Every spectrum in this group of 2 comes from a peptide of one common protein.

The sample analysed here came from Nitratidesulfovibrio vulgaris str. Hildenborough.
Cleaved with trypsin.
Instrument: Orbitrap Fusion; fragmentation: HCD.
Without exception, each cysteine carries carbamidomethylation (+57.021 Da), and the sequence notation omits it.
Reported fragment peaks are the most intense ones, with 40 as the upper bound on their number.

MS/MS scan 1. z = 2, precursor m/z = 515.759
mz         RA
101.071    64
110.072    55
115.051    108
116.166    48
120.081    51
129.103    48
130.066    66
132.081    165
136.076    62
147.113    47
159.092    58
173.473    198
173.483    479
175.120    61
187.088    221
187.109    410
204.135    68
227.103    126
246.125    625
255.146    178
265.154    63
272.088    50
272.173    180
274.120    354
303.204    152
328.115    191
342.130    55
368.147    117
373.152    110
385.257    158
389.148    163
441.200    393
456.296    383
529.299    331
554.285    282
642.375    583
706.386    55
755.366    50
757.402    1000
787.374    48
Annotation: 175.120 y1; 272.173 y2; 385.257 y3; 456.296 y4; 642.375 y5; 757.402 y6; 274.120 b2; 389.148 b3; 255.146 y2-NH3; 246.125 a2; 373.152 int. DWA; 159.092 W immonium
Interpretation: SWDWALPR
Confidence: 0.99
Runners-up: nothing close

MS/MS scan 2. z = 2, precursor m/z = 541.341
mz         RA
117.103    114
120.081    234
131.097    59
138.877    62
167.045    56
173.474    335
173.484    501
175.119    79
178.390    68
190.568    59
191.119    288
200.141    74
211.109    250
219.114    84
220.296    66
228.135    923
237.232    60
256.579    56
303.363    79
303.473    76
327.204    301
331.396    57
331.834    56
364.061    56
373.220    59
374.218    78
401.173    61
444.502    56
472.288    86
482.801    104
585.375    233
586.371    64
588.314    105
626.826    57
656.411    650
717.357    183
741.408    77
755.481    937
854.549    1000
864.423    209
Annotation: 175.119 y1; 373.220 y3; 472.288 y4; 585.375 y5; 656.411 y6; 755.481 y7; 854.549 y8; 228.135 b2; 327.204 b3; 482.801 y9-H2O(2+); 211.109 b2-NH3; 200.141 a2
Interpretation: VQVVAIVTPR
Confidence: 0.99
Runners-up: nothing close

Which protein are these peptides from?
Formate dehydrogenase, alpha subunit, selenocysteine-containing (fdnG-2, Q728X0).

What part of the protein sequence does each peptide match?
SWDWALPR (120-127), VQVVAIVTPR (935-944).

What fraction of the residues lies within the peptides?
The peptides cover 18 of the 1003 residues, i.e. 2%.